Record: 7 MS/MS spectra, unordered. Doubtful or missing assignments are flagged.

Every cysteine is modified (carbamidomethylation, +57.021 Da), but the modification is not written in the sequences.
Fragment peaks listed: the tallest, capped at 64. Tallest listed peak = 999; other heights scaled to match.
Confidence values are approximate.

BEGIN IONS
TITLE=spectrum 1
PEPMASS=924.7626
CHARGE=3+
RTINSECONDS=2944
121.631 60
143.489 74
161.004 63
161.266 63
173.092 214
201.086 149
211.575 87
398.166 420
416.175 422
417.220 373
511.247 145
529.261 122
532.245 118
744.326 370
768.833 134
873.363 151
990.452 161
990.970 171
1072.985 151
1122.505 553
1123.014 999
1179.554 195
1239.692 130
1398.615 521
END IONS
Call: AENTITYSLLMHPDALEEPDDQNR (fairly confident, 90%)
Molecular formula: C117H182N32O44S; Share of listed intensity explained: 81%; Protein: Low affinity immunoglobulin gamma Fc region receptor II-b (FCGR2B, P31994)
Labelled peaks: 173.092: a2 | 201.086: b2 | 398.166: b4-H2O | 416.175: b4 | 417.220: y3 | 511.247: b5-H2O | 529.261: b5 | 532.245: y4 | 744.326: y6 | 873.363: y7 | 990.452: y17(2+) | 1122.505: y19(2+) | 1123.014: y19(2+) iso1 | 1398.615: y12

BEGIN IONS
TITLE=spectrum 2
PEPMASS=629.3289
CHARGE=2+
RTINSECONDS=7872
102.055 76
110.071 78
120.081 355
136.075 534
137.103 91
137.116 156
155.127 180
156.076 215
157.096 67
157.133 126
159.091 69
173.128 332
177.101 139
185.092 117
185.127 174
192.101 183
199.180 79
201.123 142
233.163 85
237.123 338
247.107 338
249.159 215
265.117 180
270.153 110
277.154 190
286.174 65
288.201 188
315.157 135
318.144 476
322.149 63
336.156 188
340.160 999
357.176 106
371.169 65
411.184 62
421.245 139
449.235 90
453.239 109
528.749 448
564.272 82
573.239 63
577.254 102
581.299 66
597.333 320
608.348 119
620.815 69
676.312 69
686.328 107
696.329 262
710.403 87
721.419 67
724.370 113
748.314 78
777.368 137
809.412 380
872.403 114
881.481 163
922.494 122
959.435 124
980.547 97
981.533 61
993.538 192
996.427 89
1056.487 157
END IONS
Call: YTAILN(+0.98)QIPSH (fairly confident, 95%)
Molecular formula: C57H88N14O18; Share of listed intensity explained: 51%; Protein: Collagen alpha-1(XIV) chain (COL14A1, Q05707)
Labelled peaks: 110.071: immonium H | 136.075: immonium Y | 156.076: y1 | 157.096: int(PS-CO) | 157.133: int(AI-CO) | 185.092: int(PS) | 185.127: int(AI) | 237.123: a2 | 247.107: b2-H2O | 265.117: b2 | 286.174: int(TAI) | 318.144: b3-H2O | 322.149: y3-H2O | 336.156: b3 | 340.160: y3 | 357.176: int(LN(+0.98)Q) | 421.245: a4 | 449.235: b4 | 453.239: y4 | 564.272: y5-NH3 | 581.299: y5 | 620.815: precursor-NH3(2+) | 696.329: y6 | 809.412: y7 | 922.494: y8 | 993.538: y9

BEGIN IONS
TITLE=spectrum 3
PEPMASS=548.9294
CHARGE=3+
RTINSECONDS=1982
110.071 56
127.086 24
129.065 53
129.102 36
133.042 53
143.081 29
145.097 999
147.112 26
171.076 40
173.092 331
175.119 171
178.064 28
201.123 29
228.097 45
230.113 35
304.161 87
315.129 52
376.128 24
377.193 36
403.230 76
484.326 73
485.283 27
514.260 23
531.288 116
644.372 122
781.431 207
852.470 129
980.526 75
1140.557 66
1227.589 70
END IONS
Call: TAGSTSCQAHLQVER (confident, 99%)
Molecular formula: C65H109N23O25S; Share of listed intensity explained: 86%; Protein: Titin (TTN, Q8WZ42)
Labelled peaks: 110.071: immonium H | 129.065: int(AG) | 133.042: immonium C(cam) | 145.097: a2 | 173.092: b2 | 175.119: y1 | 230.113: b3 | 304.161: y2 | 376.128: int(SCQ) | 403.230: y3 | 514.260: y4-NH3 | 531.288: y4 | 644.372: y5 | 781.431: y6 | 852.470: y7 | 980.526: y8 | 1140.557: y9 | 1227.589: y10

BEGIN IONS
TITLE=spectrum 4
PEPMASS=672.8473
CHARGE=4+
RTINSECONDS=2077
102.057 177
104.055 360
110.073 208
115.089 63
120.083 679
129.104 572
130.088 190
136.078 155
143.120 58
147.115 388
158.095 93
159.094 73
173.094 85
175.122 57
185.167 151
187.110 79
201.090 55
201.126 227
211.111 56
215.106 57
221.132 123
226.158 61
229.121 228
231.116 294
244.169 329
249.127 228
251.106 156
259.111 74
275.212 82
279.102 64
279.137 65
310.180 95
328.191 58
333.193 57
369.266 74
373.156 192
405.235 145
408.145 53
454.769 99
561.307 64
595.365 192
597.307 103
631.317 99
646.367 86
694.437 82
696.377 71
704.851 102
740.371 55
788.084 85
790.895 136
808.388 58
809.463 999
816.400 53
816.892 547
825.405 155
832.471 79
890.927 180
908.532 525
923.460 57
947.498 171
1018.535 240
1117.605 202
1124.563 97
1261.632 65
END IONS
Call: QHVTLSSREIFHKGCVNCKYPK (tentative, 60%)
Labelled peaks: 110.073: immonium H | 120.083: immonium F | 130.088: y1-NH3 | 136.078: immonium Y | 147.115: y1 | 244.169: y2 | 561.307: b5-H2O

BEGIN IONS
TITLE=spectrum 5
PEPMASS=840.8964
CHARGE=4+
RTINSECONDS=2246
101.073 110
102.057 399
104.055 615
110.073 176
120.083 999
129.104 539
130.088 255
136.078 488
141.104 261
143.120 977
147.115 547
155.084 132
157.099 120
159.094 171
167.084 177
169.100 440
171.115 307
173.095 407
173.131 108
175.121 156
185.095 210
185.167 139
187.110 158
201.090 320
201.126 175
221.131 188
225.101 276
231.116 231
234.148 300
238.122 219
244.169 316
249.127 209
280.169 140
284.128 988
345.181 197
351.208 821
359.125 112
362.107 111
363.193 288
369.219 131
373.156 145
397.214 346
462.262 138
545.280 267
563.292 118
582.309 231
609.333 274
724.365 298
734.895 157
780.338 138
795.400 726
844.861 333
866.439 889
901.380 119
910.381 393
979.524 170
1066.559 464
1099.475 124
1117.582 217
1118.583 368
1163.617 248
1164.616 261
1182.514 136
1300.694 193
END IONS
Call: LEKSHCIAEVENDEM(+15.99)PADLPSLAADFVESK (fairly confident, 90%)
Molecular formula: C143H226N36O53S2; Share of listed intensity explained: 51%; Protein: Albumin (ALB, P02768)
Labelled peaks: 102.057: immonium E | 104.055: immonium M | 110.073: immonium H | 120.083: immonium F | 129.104: y1-H2O | 130.088: y1-NH3 | 147.115: y1 | 173.095: y3-H2O(2+) | 234.148: y2 | 284.128: int(PAD) | 345.181: y3-H2O | 359.125: int(END) | 363.193: y3 | 369.219: int(PSLA) | 397.214: int(PADL) | 462.262: y4 | 582.309: y11(2+) | 609.333: y5 | 724.365: y6 | 795.400: y7 | 866.439: y8 | 979.524: y9 | 1066.559: y10 | 1163.617: y11 | 1164.616: y11 iso1

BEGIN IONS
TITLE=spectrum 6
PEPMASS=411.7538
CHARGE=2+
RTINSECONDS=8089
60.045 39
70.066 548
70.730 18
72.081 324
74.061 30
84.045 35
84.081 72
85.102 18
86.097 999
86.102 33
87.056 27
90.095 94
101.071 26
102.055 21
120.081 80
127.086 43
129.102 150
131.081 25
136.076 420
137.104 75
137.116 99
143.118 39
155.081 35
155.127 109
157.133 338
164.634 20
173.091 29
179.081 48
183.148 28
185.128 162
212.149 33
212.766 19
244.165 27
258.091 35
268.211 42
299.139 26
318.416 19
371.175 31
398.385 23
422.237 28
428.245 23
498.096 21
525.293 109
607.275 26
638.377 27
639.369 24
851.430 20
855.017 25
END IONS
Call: LALPGLPAA (leaning, 75%)
Labelled peaks: 70.066: immonium P | 86.097: immonium L/I | 127.086: int(PG-CO) | 155.081: int(PG) | 157.133: a2 | 185.128: b2 | 428.245: y5 | 525.293: y6 | 638.377: y7

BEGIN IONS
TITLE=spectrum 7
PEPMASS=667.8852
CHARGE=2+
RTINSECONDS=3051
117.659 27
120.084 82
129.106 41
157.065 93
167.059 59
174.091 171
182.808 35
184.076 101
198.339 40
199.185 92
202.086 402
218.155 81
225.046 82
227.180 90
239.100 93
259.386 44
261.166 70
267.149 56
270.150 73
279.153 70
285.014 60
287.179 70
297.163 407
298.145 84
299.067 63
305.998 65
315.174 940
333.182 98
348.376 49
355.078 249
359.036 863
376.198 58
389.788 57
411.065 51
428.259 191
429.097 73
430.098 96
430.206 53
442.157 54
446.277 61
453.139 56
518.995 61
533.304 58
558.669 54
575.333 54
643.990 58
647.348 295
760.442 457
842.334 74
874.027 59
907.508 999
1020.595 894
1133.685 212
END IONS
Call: (+43.01)-DRIFKVSIKW (tentative, 55%)
Labelled peaks: 446.277: y3 | 533.304: y4

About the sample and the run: Sampled organism(s): Homo sapiens. Peptides were fragmented with HCD.